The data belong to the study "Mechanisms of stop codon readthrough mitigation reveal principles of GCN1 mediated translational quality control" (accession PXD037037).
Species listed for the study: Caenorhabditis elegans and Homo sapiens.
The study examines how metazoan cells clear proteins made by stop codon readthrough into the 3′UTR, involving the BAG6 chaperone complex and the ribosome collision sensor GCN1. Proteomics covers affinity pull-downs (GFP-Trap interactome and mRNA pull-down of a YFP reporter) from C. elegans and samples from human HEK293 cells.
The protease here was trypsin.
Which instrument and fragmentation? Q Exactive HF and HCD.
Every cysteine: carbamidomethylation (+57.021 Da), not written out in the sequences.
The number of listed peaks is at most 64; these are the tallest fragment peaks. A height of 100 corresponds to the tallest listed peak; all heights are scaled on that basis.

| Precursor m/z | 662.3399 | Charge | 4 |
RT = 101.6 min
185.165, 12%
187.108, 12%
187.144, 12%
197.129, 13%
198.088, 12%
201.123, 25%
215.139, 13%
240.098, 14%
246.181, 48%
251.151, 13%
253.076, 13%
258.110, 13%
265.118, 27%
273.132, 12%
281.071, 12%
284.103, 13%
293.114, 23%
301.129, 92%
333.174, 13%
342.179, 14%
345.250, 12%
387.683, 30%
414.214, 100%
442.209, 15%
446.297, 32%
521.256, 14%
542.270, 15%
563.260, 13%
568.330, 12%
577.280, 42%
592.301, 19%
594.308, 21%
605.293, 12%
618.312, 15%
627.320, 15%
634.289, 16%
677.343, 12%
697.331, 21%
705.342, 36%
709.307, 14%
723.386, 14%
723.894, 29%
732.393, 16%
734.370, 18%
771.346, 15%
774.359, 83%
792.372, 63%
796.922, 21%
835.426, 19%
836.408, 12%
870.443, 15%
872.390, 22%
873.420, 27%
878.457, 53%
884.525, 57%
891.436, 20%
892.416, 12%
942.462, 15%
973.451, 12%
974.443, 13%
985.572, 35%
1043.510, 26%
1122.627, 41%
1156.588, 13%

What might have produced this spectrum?
  YHLYQSVYEQNVHTPNNITVVK (firm)

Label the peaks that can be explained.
{"246.181": "y2 +VK", "345.250": "y3 +V", "446.297": "y4 +T", "884.525": "y8", "985.572": "y9 +T", "1122.627": "y10 +H", "732.393": "y13++ +QNV", "796.922": "y14++ +E", "878.457": "y15++ +Y", "301.129": "b2 +YH", "414.214": "b3 +L", "577.280": "b4 +Y", "705.342": "b5 +Q", "792.372": "b6 +S", "891.436": "b7 +V", "215.139": "y4-NH3++", "723.386": "y13-H2O++", "723.894": "y13-NH3++", "774.359": "b6-H2O", "387.683": "b6-H2O++", "873.420": "b7-H2O", "273.132": "a2", "677.343": "a5", "187.108": "internal-SV", "201.123": "internal-TV", "240.098": "internal-EQ-H2O", "251.151": "internal-HL", "258.110": "internal-EQ", "265.118": "internal-YE-CO", "293.114": "internal-YE", "342.179": "internal-QNV", "542.270": "internal-HLYQ"}

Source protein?
39S ribosomal protein L30, mitochondrial (mrpl-30, Q9UA63, Caenorhabditis elegans), residues 176 to 197.

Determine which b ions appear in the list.
b2, b3, b4, b5, b6 and b7.

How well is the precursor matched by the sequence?
We calculate m/z 662.3382, so the error is +2.5 ppm.

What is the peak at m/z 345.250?
At m/z 345.250: y3, corresponding to the last 3 residues (VVK), charge 1+.